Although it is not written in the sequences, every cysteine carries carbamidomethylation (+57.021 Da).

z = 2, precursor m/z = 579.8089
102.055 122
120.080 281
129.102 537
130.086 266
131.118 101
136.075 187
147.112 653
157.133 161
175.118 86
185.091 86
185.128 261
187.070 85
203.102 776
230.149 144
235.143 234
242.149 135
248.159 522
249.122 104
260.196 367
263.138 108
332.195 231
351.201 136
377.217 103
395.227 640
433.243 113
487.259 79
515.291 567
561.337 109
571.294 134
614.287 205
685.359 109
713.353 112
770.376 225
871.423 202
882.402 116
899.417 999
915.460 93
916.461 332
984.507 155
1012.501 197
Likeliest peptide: RDVENVGELK - almost certain, 99%
Molecular formula: C48H83N15O18
Monoisotopic mass: 1157.6041 Da
Explained intensity: 43%
Bonds covered: 5 of 9
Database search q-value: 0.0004
Measured neutral mass: 1157.603 Da
Specificity: one end was not made by the enzyme
Order not shown by the fragments: R1-N5
Assigned peaks:
y(1)	147.112
y(2)	260.196
b(5)	614.287
b(6)	713.353
b(7)	770.376
b(8)	899.417
b(9)	1012.501
y(1)-H2O	129.102
y(1)-NH3	130.086
a(6)	685.359
a(8)	871.423
a(9)	984.507
parent-NH3^2+	571.294
immonium E	102.055

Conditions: Taxonomy: Actinia fragacea. Experimental condition: extract: SDT buffer protein extract, trypsin digest. The protease here was trypsin. The instrument was Q Exactive HF.